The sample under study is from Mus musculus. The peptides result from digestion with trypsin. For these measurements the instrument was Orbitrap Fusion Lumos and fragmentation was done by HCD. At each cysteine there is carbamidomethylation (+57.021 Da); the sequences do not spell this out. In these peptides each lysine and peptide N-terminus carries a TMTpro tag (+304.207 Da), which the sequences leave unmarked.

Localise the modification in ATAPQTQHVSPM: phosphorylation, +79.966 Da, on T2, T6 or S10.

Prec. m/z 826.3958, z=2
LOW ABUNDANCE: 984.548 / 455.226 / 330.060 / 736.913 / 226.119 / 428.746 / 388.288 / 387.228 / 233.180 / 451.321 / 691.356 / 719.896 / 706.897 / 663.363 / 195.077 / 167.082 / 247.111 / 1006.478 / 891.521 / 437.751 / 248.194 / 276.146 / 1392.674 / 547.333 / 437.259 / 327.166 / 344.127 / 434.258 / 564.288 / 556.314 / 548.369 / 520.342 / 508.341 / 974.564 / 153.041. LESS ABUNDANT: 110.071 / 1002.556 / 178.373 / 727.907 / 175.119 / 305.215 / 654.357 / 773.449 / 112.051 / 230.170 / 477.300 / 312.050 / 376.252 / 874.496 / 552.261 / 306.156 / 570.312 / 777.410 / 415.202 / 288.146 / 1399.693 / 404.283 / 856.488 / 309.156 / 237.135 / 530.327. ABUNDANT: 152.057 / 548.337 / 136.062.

The modification is placed on S10, which gives ATAPQTQHVS(+79.97)PM. b8++ at 570.312, b6 at 874.496 and b7 at 1002.556: consistent with S10, not with T6. When tested against b3 at 548.337, b5 at 773.449 and b7 at 1002.556, the placement at S10 holds and the placement at T2 does not.

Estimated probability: 99%
Annotation: 110.071 imm(H) | 247.111 y2 | 305.215 cleaved tag | 309.156 internal PQT-H2O | 327.166 internal PQT | 376.252 b1 | 415.202 y4-H3PO4 | 455.226 internal PQTQ | 477.300 b2 | 520.342 a3 | 530.327 b3-H2O | 548.337 b3 | 552.261 y5-H3PO4 | 570.312 b8++ | 654.357 b10-H3PO4++ | 691.356 internal PQTQHV | 773.449 b5 | 777.410 prec-H3PO4++ | 856.488 b6-H2O | 874.496 b6 | 974.564 a7 | 984.548 b7-H2O | 1002.556 b7 | 1006.478 y9-H3PO4